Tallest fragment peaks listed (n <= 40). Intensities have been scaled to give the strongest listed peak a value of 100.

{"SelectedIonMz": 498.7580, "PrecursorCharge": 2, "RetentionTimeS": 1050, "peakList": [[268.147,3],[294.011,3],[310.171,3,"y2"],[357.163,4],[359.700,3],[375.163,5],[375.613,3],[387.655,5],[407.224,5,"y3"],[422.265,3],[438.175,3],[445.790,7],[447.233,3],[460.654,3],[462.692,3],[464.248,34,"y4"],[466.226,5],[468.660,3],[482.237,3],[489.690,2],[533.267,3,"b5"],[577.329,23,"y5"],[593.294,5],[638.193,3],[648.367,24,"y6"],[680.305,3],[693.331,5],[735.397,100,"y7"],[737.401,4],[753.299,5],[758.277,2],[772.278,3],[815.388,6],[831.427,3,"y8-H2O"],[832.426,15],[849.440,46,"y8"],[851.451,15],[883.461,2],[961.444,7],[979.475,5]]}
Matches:
- FNSALGPYK (99%)
PTMs: none | Molecular formula: C47H69N11O13 | Bonds covered: 7 of 8 | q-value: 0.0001 | Taxon: Periconia digitata | Termini: one end was not made by the enzyme

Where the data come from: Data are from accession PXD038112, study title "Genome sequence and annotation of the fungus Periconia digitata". Source organism: Periconia digitata. Conditions of this sample: strain: Y3 (CNCM I-4278); material: mycelium. Protein cleavage by trypsin. Acquisition instrument: timsTOF Pro.